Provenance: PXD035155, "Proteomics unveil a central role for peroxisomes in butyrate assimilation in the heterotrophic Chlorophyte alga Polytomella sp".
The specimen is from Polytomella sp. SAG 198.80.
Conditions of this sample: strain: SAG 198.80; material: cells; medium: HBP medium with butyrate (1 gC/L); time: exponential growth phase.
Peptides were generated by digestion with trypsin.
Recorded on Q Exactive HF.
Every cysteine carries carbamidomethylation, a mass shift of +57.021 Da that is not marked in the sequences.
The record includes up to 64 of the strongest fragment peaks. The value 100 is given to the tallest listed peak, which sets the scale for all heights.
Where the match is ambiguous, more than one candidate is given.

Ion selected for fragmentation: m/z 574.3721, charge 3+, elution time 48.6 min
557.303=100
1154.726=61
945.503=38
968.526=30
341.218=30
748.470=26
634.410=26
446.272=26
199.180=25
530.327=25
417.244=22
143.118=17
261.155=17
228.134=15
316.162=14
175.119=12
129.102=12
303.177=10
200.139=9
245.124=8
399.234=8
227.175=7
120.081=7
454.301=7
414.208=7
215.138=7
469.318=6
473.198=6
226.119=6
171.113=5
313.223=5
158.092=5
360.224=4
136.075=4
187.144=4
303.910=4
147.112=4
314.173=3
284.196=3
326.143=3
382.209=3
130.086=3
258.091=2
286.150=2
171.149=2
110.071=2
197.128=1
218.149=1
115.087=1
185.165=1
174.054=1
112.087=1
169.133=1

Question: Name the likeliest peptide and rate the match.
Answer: LLNLLGVKQLLVGVNK 0.98

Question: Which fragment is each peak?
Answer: 129.102: y(1)-H2O+, 130.086: y(1)-NH3+, 147.112: y(1)+, 199.180: a(2)+, 227.175: b(2)+, 261.155: y(2)+, 284.196: int. LLG, 313.223: a(3)+, 341.218: b(3)+, 360.224: y(3)+, 399.234: y(4)-H2O+, 417.244: y(4)+, 454.301: b(4)+, 634.410: y(12)++, 1154.726: y(11)+

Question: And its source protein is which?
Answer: Translation elongation factor EFTu-like domain-containing protein (PPAR00522_LOCUS1716, A0A7S0UP08, Polytomella parva), residues 29 to 44.

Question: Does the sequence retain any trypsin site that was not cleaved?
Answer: The peptide has 1, after K8.

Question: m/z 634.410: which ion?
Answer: m/z 634.410: y(12)++, the last 12 residues (LGVKQLLVGVNK), charge 2+.